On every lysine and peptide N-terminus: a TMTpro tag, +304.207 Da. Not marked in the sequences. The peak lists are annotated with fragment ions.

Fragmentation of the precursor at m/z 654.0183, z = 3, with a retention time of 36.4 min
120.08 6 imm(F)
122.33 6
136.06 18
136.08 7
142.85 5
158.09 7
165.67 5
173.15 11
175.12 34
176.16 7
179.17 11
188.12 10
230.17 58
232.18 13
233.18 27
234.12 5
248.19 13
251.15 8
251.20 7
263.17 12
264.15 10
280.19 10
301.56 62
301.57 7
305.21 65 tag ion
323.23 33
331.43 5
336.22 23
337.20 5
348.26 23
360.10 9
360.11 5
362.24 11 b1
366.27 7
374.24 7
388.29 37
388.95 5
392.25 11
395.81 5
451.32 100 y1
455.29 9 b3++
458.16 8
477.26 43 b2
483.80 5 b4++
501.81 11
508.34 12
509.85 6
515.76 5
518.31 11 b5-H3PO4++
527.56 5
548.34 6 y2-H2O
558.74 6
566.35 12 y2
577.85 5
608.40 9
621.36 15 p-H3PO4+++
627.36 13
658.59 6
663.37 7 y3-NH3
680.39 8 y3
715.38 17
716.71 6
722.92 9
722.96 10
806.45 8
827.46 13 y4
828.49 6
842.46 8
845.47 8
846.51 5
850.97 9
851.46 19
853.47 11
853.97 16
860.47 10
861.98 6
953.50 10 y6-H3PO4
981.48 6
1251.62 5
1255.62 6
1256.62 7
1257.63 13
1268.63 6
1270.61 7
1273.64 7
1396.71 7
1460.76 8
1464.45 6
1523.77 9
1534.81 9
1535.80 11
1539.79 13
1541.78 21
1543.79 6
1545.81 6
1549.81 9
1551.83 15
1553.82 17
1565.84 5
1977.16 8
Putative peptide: GDKGS[+79.9663]FNDK (prob. 99%)
Molecular formula: C64[13C]21H138N15[15N]6O28P
Backbone bonds with an ion: 8 of 8
Source protein: Isoform 2 of Disks large homolog 1 (Dlg1, Q811D0-2)
Organism: Mus musculus
Neutral mass: 1959.033 Da

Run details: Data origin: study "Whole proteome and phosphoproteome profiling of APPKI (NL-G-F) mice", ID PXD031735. organism=Mus musculus. Brain proteome and phosphoproteome of APP knock-in (NL-G-F) mice were profiled with TMT labelling and compared with wild type controls to understand molecular changes in amyloid pathology. Sample details: material: brain. The proteins were cleaved with trypsin. Note that the data were acquired on Q Exactive HF with HCD fragmentation.